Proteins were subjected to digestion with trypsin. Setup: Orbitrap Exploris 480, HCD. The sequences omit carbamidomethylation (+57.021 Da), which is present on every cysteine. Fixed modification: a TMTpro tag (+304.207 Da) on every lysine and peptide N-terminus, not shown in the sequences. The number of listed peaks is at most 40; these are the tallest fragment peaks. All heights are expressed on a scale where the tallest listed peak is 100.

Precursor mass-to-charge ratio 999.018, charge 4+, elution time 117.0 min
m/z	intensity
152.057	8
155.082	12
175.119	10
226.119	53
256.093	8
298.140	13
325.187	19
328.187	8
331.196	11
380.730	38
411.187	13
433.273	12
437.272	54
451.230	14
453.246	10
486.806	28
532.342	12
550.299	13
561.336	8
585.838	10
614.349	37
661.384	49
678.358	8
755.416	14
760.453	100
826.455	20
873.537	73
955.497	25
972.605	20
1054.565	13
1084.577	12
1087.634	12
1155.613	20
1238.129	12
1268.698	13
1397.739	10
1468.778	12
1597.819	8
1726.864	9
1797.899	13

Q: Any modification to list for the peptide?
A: No, there is none to report.

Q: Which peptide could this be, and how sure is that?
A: QVEVIVDTGAMAPGAPQVQAEEAELTVEAGHTATLR
Certainty: confident

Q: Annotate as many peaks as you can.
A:
155.082  int PG
175.119  y1
226.119  int PQ
325.187  int PQV
328.187  int VEV
433.273  b1
451.230  int PGAPQ
453.246  int PQVQ
532.342  b2
550.299  int PGAPQV
561.336  y5
661.384  b3
755.416  y7
760.453  b4
826.455  y8
873.537  b5
955.497  y9
972.605  b6
1054.565  y10
1087.634  b7
1155.613  y11
1238.129  y24(2+)
1268.698  y12
1397.739  y13
1468.778  y14
1597.819  y15
1726.864  y16
1797.899  y17